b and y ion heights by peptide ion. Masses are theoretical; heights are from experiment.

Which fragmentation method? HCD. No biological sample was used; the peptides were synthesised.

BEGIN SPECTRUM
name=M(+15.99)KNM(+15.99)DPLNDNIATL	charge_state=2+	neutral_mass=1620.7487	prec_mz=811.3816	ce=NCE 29
MZ;rel. int.;assignment
132.102;0.101;y1+
233.150;0.876;y2+
276.138;0.245;b2+
304.187;0.153;y3+
390.181;0.084;b3+
417.271;0.026;y4+
431.694;0.038;b7++
488.715;0.099;b8++
531.314;0.012;y5+
537.216;0.186;b4+
546.228;0.305;b9++
603.250;1.000;b10++
652.243;0.765;b5+
659.792;0.853;b11++
695.310;0.264;b12++
745.834;0.134;b13++
749.296;0.028;b6+
760.384;0.014;y7+
862.380;0.244;b7+
970.520;0.105;y9+
976.423;0.120;b8+
1091.450;0.115;b9+
1205.493;0.273;b10+
1318.577;0.164;b11+
1389.614;0.116;b12+
END SPECTRUM

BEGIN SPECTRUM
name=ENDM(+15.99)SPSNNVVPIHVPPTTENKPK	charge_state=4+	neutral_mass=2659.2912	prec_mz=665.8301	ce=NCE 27
MZ;rel. int.;assignment
147.113;0.073;y1+
244.093;0.048;b2+
244.166;0.054;y2+
486.303;0.036;y4+
486.609;0.102;y13+++
506.277;0.282;y9++
519.631;0.055;y14+++
593.187;0.061;b5+
615.346;0.043;y5+
624.341;0.104;y11++
690.044;0.102;y19+++
716.394;0.088;y6+
719.055;0.048;y20+++
729.409;1.000;y13++
778.943;0.795;y14++
828.478;0.159;y15++
844.423;0.043;y23+++
885.499;0.087;y16++
914.494;0.059;y8+
942.521;0.037;y17++
1005.358;0.140;b9+
1011.547;0.632;y9+
1034.563;0.031;y19++
1104.426;0.052;b10+
1110.615;0.090;y10+
END SPECTRUM

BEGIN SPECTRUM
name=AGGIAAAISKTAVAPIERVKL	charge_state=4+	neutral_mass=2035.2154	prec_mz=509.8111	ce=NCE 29
MZ;rel. int.;assignment
129.066;0.302;b2+
132.102;0.231;y1+
186.087;0.156;b3+
260.197;0.026;y2+
299.171;0.198;b4+
370.208;0.092;b5+
427.777;1.000;y7++
441.246;0.060;b6+
463.295;0.270;y8++
471.293;0.045;y13+++
508.987;0.092;y14+++
512.829;0.052;y9++
532.666;0.162;y15+++
548.348;0.036;y10++
556.345;0.358;y16+++
580.024;0.821;y17+++
598.872;0.107;y11++
617.719;0.049;y18+++
625.367;0.037;b8+
636.726;0.109;y19+++
644.409;0.167;y5+
655.733;0.237;y20+++
706.435;0.233;y13++
757.493;0.116;y6+
762.977;0.211;y14++
798.496;0.385;y15++
834.014;0.303;y16++
854.546;0.853;y7+
869.533;0.272;y17++
925.583;0.225;y8+
941.541;0.042;b11+
1024.651;0.071;y9+
1095.688;0.040;y10+
1111.647;0.035;b13+
1196.736;0.060;y11+
END SPECTRUM

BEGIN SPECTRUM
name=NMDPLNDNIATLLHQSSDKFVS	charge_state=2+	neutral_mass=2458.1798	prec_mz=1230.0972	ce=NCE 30
MZ;rel. int.;assignment
246.091;0.632;b2+
361.118;0.549;b3+
458.170;0.232;b4+
480.282;0.235;y4+
571.254;0.153;b5+
595.309;0.097;y5+
682.341;0.075;y6+
685.297;0.089;b6+
769.373;0.184;y7+
800.324;0.135;b7+
897.431;0.073;y8+
914.367;0.168;b8+
1027.451;0.127;b9+
1034.490;0.635;y9+
1050.042;1.000;y19++
1107.556;0.151;y20++
1128.042;0.171;b20++
1147.574;0.314;y10+
1260.658;0.182;y11+
1361.706;0.295;y12+
1432.743;0.493;y13+
1545.827;0.099;y14+
1659.870;0.107;y15+
END SPECTRUM

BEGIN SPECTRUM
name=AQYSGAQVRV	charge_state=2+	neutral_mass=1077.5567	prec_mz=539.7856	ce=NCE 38
MZ;rel. int.;assignment
118.086;0.010;y1+
200.103;0.512;b2+
274.187;0.066;y2+
363.166;0.025;b3+
373.256;0.049;y3+
501.314;0.065;y4+
507.220;0.035;b5+
572.352;0.073;y5+
629.373;0.321;y6+
716.405;0.686;y7+
879.468;1.000;y8+
END SPECTRUM

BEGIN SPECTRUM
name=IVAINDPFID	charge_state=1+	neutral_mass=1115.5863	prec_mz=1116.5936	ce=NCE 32
MZ;rel. int.;assignment
213.160;0.465;b2+
247.129;0.126;y2+
284.197;1.000;b3+
394.197;0.071;y3+
397.281;0.106;b4+
491.250;0.914;y4+
511.324;0.057;b5+
606.277;0.146;y5+
626.351;0.206;b6+
720.320;0.060;y6+
870.472;0.125;b8+
END SPECTRUM

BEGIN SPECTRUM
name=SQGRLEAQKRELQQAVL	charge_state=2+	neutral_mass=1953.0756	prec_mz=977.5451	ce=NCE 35
MZ;rel. int.;assignment
216.098;0.542;b2+
273.119;0.119;b3+
429.220;0.696;b4+
577.823;0.364;b10++
642.344;0.343;b11++
671.347;1.000;b6+
698.886;0.405;b12++
742.384;0.219;b7+
762.916;0.786;b13++
826.945;0.449;b14++
862.464;0.674;b15++
870.443;0.656;b8+
911.998;0.720;b16++
956.552;0.496;y8+
998.538;0.281;b9+
1084.647;0.303;y9+
1283.743;0.741;y11+
1412.786;0.392;y12+
1525.870;0.648;y13+
END SPECTRUM

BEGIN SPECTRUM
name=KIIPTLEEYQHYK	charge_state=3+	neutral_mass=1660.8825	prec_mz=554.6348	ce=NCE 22
MZ;rel. int.;assignment
147.113;0.150;y1+
242.186;0.053;b2+
310.176;0.150;y2+
355.270;0.251;b3+
369.682;0.059;y5++
434.203;0.087;y6++
553.371;0.159;b5+
654.317;1.000;y10++
666.455;0.090;b6+
676.864;0.070;b11++
710.859;0.733;y11++
738.357;0.214;y5+
758.396;0.081;b12++
767.401;0.581;y12++
867.400;0.250;y6+
996.442;0.227;y7+
END SPECTRUM

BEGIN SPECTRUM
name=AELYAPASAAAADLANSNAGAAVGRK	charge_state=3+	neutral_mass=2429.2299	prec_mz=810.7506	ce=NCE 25
MZ;rel. int.;assignment
147.113;0.020;y1+
201.087;0.027;b2+
314.171;0.039;b3+
360.235;0.021;y3+
459.304;0.009;y4+
477.234;0.024;b4+
530.341;0.010;y5+
548.271;0.105;b5+
645.324;0.011;b6+
707.873;0.010;y15++
743.392;0.021;y16++
778.911;0.032;y17++
814.429;0.019;y18++
857.945;0.033;y19++
893.464;0.038;y20++
941.990;1.000;y21++
1044.554;0.015;y11+
1059.040;0.020;y23++
1115.582;0.030;y24++
1115.592;0.030;y12+
1228.676;0.022;y13+
1343.703;0.016;y14+
1485.777;0.014;y16+
END SPECTRUM